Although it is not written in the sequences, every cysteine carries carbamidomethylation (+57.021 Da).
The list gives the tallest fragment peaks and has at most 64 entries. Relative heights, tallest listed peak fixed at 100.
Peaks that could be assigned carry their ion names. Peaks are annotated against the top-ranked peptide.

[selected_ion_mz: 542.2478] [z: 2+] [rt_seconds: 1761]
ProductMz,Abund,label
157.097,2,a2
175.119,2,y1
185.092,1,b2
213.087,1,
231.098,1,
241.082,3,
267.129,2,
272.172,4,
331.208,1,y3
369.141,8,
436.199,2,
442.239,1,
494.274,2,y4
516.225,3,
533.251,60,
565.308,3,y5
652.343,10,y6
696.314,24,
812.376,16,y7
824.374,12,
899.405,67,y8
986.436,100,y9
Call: PSSCSAYGVR, near certain
Modified residues: only the fixed ones
Chemical formula: C44H70N14O16S
Calculated monoisotopic mass: 1082.4815 Da
Matched intensity: 63%
Bond coverage: 8 of 9
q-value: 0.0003
Protein match: Collagen alpha-1(XIV) chain (COL14A1, Q05707)
Location: 1761-1770
Neutral mass: 1082.481 Da
Residues whose order the peaks leave open: G8-V9

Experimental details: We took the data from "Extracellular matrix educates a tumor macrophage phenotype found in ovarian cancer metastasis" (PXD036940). Species of origin: Homo sapiens. Enzymatic digestion was performed using trypsin. What were the spectra measured on? Q Exactive.